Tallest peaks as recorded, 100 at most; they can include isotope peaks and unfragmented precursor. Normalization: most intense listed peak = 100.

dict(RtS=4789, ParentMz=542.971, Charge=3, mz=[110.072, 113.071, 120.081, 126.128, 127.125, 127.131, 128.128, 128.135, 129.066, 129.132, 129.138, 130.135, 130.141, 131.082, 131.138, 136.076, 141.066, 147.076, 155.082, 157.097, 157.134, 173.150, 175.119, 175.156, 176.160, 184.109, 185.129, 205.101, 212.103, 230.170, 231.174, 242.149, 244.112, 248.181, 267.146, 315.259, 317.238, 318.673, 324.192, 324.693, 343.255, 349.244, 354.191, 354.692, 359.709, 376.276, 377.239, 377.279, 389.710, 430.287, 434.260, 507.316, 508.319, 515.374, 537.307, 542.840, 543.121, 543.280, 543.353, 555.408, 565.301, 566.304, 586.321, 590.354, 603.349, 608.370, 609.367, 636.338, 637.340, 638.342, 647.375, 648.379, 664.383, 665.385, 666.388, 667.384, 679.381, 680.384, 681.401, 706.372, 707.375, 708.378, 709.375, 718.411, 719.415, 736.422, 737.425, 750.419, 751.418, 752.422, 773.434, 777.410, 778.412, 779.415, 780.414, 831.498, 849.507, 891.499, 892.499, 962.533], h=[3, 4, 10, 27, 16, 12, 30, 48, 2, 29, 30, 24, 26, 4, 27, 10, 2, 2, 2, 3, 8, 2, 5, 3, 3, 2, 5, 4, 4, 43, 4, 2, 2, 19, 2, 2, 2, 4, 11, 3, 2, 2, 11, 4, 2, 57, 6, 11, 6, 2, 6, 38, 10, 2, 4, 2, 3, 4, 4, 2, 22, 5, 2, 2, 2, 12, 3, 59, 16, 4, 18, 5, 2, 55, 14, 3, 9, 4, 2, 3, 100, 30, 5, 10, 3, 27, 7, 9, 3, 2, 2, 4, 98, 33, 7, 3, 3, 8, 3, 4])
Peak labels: [(120.08, "imm(F)"), (126.13, "tag reporter"), (127.13, "tag reporter"), (127.13, "tag reporter"), (128.13, "tag reporter"), (128.14, "tag reporter"), (129.07, "AG internal"), (129.13, "tag reporter"), (129.14, "tag reporter"), (130.14, "tag reporter"), (130.14, "tag reporter"), (131.14, "tag reporter"), (157.13, "AL-CO internal"), (185.13, "AL internal"), (230.17, "tag ion"), (231.17, "tag ion isotope"), (242.15, "LAG internal"), (324.19, "y4-H2O++"), (324.69, "y4-H2O++ isotope"), (349.24, "a1"), (359.71, "y5-H2O++"), (376.28, "y1"), (377.24, "b1"), (377.28, "y1 isotope"), (434.26, "b2"), (507.32, "y2"), (508.32, "y2 isotope"), (565.30, "b3"), (566.30, "b3 isotope"), (590.35, "y3-H2O"), (608.37, "y3"), (609.37, "y3 isotope"), (636.34, "b4"), (637.34, "b4 isotope"), (638.34, "b4 2nd isotope"), (647.38, "y4-H2O"), (648.38, "y4-H2O isotope"), (665.39, "y4"), (666.39, "y4 isotope"), (667.38, "y4 2nd isotope"), (679.38, "a5"), (680.38, "a5 isotope"), (707.38, "b5"), (708.38, "b5 isotope"), (709.38, "b5 2nd isotope"), (718.41, "y5-H2O"), (719.42, "y5-H2O isotope"), (736.42, "y5"), (737.43, "y5 isotope"), (750.42, "a6"), (751.42, "a6 isotope"), (752.42, "a6 2nd isotope"), (778.41, "b6"), (779.42, "b6 isotope"), (780.41, "b6 2nd isotope"), (831.50, "y6-H2O"), (849.51, "y6"), (891.50, "b7"), (892.50, "b7 isotope"), (962.53, "b8")]
Top hit: [+229.1629]-FGMAAALAGTMK[+229.1629]
Probability: 0.99
Mods: a TMT 6/10/11-plex tag on the N-terminus and a TMT 6/10/11-plex tag on K12
Elemental formula: C67[13C]8H125N15[15N]2O18S2
Share of listed intensity explained: 88%
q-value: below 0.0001
Protein: Very long-chain specific acyl-CoA dehydrogenase, mitochondrial (ACADVL, A0A3Q2H2J1)
Position in protein: 342-353
Organism: Equus caballus

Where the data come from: This sample is of Equus caballus origin. Sample details: strain: Warmblood; material: gluteus medius muscle; mixed groups: myofibrillar myopathy and control horses in one TMT10 set; extract: RIPA buffer protein extract, tryptic peptides. The protease here was trypsin. MS used: Q Exactive HF.